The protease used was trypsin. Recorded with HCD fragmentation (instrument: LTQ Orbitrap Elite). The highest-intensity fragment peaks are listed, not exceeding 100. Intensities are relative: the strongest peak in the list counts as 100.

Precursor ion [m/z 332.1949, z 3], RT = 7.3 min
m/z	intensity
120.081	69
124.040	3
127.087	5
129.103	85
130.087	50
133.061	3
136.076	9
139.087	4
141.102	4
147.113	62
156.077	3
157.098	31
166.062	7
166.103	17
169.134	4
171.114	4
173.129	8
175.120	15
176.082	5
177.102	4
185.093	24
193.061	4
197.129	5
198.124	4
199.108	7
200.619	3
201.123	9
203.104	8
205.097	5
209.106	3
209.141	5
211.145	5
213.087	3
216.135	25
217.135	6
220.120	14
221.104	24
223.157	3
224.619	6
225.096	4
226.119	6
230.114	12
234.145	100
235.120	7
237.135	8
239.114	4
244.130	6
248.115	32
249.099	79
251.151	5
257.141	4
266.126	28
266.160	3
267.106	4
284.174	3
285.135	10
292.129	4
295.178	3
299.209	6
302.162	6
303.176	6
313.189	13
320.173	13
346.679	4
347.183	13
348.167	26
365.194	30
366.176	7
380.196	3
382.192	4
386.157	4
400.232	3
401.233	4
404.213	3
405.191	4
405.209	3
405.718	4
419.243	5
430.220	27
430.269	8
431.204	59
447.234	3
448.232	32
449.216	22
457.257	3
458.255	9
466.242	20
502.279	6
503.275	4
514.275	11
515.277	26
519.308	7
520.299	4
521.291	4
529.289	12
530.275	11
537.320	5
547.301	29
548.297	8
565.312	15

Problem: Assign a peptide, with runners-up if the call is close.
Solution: QHVTVVPSK - 0.99

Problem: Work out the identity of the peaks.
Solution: 129.103: y1-H2O; 130.087: y1-NH3; 147.113: y1; 157.098: y3-H2O(2+); 166.103: y3(2+); 169.134: internal VP-CO; 173.129: internal VT-CO; 185.093: internal PS; 197.129: internal VP; 201.123: internal VT; 209.141: internal HV-CO; 216.135: y2-H2O; 224.619: b4-H2O(2+); 234.145: y2; 237.135: internal HV; 248.115: b2-H2O; 249.099: b2-NH3; 266.126: b2; 313.189: y3-H2O; 347.183: b3-H2O; 348.167: b3-NH3; 365.194: b3; 430.269: y4; 448.232: b4-H2O; 449.216: b4-NH3; 466.242: b4; 537.320: a5; 547.301: b5-H2O; 565.312: b5

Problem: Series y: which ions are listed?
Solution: y1, y2, y3 and y4.

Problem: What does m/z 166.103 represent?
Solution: Ion: y3(2+). m/z: 166.103. Corresponds to the last 3 residues (PSK), charge 2+.

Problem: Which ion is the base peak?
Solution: Ion: y2. m/z: 234.145. Corresponds to the last 2 residues (SK), charge 1+.

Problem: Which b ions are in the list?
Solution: b2, b3, b4 and b5.